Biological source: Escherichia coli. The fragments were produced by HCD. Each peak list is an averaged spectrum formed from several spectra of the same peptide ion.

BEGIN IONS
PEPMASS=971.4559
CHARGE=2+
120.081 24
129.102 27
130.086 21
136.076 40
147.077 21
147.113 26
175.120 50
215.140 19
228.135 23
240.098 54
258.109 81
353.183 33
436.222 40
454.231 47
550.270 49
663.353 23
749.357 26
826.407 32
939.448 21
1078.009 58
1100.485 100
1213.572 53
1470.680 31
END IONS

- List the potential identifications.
  EQLTEQLNC[Carbamidomethyl]YLDLM[Oxidation]R
Estimated probability: 0.99

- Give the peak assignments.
  - imm(Y), 136.076
- y1, 175.120
- internal-LT, 215.140
- internal-LN, 228.135
- b2-H2O, 240.098
- b2, 258.109
- b3-H2O, 353.183
- b4-H2O, 454.231
- y4, 550.270
- y5, 663.353
- y6, 826.407
- b8-NH3, 939.448
- y8, 1100.485
- y9, 1213.572
- y11, 1470.680

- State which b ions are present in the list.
  b2.

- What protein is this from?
  Glycerol-3-phosphate acyltransferase (plsB, P0A7A7), residues 543 to 557.